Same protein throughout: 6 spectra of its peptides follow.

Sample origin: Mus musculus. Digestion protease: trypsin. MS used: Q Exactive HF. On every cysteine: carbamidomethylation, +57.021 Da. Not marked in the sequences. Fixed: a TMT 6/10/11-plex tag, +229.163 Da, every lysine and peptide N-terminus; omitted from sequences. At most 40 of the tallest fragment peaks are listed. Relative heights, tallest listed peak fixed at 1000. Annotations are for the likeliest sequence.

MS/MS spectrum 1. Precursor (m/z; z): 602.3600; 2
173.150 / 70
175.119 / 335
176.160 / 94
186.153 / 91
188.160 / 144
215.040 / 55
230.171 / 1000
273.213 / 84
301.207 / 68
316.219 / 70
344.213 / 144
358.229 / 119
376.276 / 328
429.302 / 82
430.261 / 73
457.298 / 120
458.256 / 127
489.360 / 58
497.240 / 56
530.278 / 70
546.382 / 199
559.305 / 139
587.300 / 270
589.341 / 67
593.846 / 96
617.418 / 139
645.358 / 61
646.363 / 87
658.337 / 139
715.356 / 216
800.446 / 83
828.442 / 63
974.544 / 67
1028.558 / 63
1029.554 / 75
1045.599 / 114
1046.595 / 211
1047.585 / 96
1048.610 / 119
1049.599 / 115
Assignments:
| m/z | ion |
|---|---|
| 230.171 | intact tag |
| 316.219 | a1 |
| 344.213 | b1 |
| 376.276 | y1 |
| 430.261 | a2 |
| 458.256 | b2 |
| 489.360 | y2 |
| 546.382 | y3 |
| 559.305 | a3 |
| 587.300 | b3 |
| 593.846 | precursor-NH3(2+) |
| 617.418 | y4 |
| 658.337 | b4 |
| 715.356 | b5 |
| 800.446 | a6 |
| 828.442 | b6 |
Possible sequences: {"NNEAGIK": "99%"}

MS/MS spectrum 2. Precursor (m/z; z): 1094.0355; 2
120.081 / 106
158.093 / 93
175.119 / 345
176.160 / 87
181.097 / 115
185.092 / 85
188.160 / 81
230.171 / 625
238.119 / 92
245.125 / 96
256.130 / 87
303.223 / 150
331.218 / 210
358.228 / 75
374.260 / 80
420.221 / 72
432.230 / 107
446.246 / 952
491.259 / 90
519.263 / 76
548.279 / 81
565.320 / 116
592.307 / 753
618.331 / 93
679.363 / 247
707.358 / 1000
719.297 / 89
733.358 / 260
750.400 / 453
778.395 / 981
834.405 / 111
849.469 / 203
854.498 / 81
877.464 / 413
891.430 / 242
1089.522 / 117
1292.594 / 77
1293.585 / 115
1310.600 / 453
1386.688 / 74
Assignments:
| m/z | ion |
|---|---|
| 120.081 | F immonium |
| 158.093 | y1-NH3 |
| 175.119 | y1 |
| 185.092 | internal PS |
| 230.171 | intact tag |
| 238.119 | internal PSA-H2O |
| 245.125 | y2-NH3 |
| 256.130 | internal PSA |
| 303.223 | a1 |
| 331.218 | b1 |
| 420.221 | y4 |
| 446.246 | b2 |
| 491.259 | y5 |
| 565.320 | a3 |
| 592.307 | y6 |
| 679.363 | a4 |
| 707.358 | b4 |
| 750.400 | a5 |
| 778.395 | b5 |
| 849.469 | a6 |
| 877.464 | b6 |
| 1292.594 | y13-H2O |
| 1293.585 | y13-NH3 |
| 1310.600 | y13 |
Possible sequences: {"TDFNAVPSAFNSDTASASR": "99%"}

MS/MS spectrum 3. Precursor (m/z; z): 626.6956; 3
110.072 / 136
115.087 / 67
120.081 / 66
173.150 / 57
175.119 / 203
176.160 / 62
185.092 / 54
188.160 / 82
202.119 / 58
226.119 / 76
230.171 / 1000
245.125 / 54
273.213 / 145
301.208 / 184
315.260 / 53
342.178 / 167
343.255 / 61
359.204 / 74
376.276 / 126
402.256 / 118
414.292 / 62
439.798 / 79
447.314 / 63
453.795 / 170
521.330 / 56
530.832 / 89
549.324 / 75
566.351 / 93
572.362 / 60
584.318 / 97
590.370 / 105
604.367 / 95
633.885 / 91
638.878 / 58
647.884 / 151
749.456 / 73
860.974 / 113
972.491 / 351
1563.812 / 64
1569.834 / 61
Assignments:
| m/z | ion |
|---|---|
| 120.081 | F immonium |
| 175.119 | y1 |
| 185.092 | internal SP |
| 226.119 | internal PQ |
| 230.171 | intact tag |
| 245.125 | y2-NH3 |
| 273.213 | a1 |
| 301.208 | b1 |
| 342.178 | y3-NH3 |
| 359.204 | y3 |
| 402.256 | b2 |
| 453.795 | b4(2+) |
| 521.330 | a3 |
| 530.832 | b6(2+) |
| 549.324 | b3 |
| 584.318 | y5 |
| 604.367 | b7(2+) |
| 638.878 | b8-H2O(2+) |
| 647.884 | b8(2+) |
| 972.491 | y9 |
Possible sequences: {"ATFKPGFSPQPSR": "99%"}

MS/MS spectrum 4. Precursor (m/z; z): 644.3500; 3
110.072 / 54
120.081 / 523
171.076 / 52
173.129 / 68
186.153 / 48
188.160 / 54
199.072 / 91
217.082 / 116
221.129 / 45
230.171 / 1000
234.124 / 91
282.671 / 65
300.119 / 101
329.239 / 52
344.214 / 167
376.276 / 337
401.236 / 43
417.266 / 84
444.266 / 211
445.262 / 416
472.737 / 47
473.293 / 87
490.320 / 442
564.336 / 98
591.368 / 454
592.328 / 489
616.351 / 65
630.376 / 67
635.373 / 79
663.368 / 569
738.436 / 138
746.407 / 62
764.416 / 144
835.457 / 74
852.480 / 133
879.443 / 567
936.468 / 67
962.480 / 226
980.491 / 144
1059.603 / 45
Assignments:
| m/z | ion |
|---|---|
| 120.081 | F immonium |
| 199.072 | internal TD-H2O |
| 217.082 | internal TD |
| 230.171 | intact tag |
| 344.214 | b1 |
| 376.276 | y1 |
| 417.266 | a2 |
| 445.262 | b2 |
| 473.293 | y2-NH3 |
| 490.320 | y2 |
| 564.336 | a3 |
| 591.368 | y3 |
| 592.328 | b3 |
| 635.373 | a4 |
| 663.368 | b4 |
| 738.436 | y4 |
| 746.407 | b5-H2O |
| 764.416 | b5 |
| 835.457 | y5-NH3 |
| 852.480 | y5 |
| 879.443 | b6 |
| 962.480 | b7-H2O |
| 980.491 | b7 |
Possible sequences: {"NTFATDTVNFTNK": "99%"}

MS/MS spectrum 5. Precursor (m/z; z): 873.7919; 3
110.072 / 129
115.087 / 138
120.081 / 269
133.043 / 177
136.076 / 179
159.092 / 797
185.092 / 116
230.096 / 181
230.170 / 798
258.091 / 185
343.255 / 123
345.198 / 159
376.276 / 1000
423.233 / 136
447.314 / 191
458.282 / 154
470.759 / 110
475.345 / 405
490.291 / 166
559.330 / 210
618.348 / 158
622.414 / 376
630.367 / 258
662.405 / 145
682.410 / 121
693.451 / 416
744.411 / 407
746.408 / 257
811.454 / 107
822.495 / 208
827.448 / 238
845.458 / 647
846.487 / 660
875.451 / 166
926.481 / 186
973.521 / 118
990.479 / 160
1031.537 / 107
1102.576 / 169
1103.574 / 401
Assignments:
| m/z | ion |
|---|---|
| 133.043 | C(cam) immonium |
| 159.092 | W immonium |
| 185.092 | internal PS |
| 230.096 | internal PC-CO |
| 230.170 | intact tag |
| 258.091 | internal PC |
| 345.198 | b1 |
| 376.276 | y1 |
| 447.314 | y2 |
| 458.282 | b2 |
| 559.330 | b3 |
| 630.367 | b4 |
| 662.405 | y4 |
| 744.411 | b5 |
| 827.448 | b6-H2O |
| 845.458 | b6 |
| 846.487 | y6 |
| 1031.537 | b7 |
| 1102.576 | b8 |
| 1103.574 | y8 |
Possible sequences: {"DITANTWAVTVDPCPSTNAK": "99%"}
Likely interfering peptide: LM[Oxidation]AGQEDSNGCINYEAFVK (3+, m/z 874.10): y2 475.345, b2 490.291, b4 618.348, y3 622.414, y4 693.451, b5 746.408, y5 822.495, b6 875.451, b7 990.479

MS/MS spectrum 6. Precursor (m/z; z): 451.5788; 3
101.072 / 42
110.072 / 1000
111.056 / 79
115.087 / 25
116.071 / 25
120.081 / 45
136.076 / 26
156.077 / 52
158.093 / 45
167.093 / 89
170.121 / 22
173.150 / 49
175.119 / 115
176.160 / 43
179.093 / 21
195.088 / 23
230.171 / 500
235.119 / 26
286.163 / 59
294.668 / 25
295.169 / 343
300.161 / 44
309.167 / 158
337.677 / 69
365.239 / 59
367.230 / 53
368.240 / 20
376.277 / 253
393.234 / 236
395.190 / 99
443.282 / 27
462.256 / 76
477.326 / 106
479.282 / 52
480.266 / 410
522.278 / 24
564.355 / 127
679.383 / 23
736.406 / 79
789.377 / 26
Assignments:
| m/z | ion |
|---|---|
| 110.072 | H immonium |
| 136.076 | Y immonium |
| 167.093 | internal HG-CO |
| 195.088 | internal HG |
| 230.171 | intact tag |
| 300.161 | b3-H2O(2+) |
| 309.167 | b3(2+) |
| 337.677 | b4(2+) |
| 365.239 | a1 |
| 376.277 | y1 |
| 393.234 | b1 |
| 395.190 | b5(2+) |
| 462.256 | b2-H2O |
| 477.326 | y2 |
| 480.266 | b2 |
| 564.355 | y3 |
| 679.383 | y4 |
| 736.406 | y5 |
| 789.377 | b5 |
Possible sequences: {"YSHGDSTK": "99%"}

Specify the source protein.
Protein phosphatase 1 regulatory subunit 3A (Ppp1r3a, Q99MR9).

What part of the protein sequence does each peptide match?
ATFKPGFSPQPSR (33-45), NTFATDTVNFTNK (337-349), NNEAGIK (462-468), YSHGDSTK (477-484), DITANTWAVTVDPCPSTNAK (554-573), TDFNAVPSAFNSDTASASR (869-887).

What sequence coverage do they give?
Residues covered: 80; residues in the protein: 1089; coverage: 7%.